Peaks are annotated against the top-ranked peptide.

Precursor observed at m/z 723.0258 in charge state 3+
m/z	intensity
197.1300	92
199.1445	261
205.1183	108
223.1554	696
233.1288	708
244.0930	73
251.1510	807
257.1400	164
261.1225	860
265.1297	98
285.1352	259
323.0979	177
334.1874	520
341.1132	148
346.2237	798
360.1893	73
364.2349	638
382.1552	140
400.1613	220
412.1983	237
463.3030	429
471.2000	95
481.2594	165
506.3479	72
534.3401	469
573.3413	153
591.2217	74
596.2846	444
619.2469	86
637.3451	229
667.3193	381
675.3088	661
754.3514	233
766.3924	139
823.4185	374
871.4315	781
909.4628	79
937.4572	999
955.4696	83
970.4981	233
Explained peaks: 205.1183 (y2+ +SV), 675.3088 (y6+), 871.4315 (y8+ +PV), 970.4981 (y9+ +V), 251.1510 (b2+ +HI), 364.2349 (b3+ +I), 463.3030 (b4+ +V), 534.3401 (b5+ +A), 637.3451 (b6+ +C), 766.3924 (b7+ +E), 823.4185 (b8+ +G), 937.4572 (b9+ +N), 346.2237 (b3-H2O+), 223.1554 (a2+), 506.3479 (a5+), 909.4628 (a9+), 197.1300 (internal-VP), 233.1288 (internal-PY-CO), 257.1400 (internal-HF-CO), 261.1225 (internal-PY), 285.1352 (internal-HF), 334.1874 (internal-PVH), 360.1893 (internal-PYV), 400.1613 (internal-HFD), 471.2000 (internal-HFDA), 481.2594 (internal-PVHF), 596.2846 (internal-PVHFD), 667.3193 (internal-PVHFDA)
Candidates, best first:
  HIIVACEGNPYVPVHFDASV - very strong, 99%
PTMs: none
Elemental formula: C99H147N25O28S
Monoisotopic mass: 2166.0568 Da
Error: -0.6 ppm
Protein match: Ribonuclease pancreatic (RNASE1, P61823)
Species: Bos taurus
Neutral mass: 2166.056 Da
Stretches of unproven order: H1-I2, P10-Y11, P13-V14, H15-A18, S19-V20

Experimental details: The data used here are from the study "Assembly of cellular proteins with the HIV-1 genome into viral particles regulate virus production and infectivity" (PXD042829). Sample from Homo sapiens. The sample: strain: SupT1; material: virion RNA interactome capture eluate (oligo(dT) capture of purified viral particles). Digestion enzyme: trypsin. Instrument: Q Exactive. Fragment m/z values are singly charged equivalents where a charge could be assigned, and as recorded otherwise.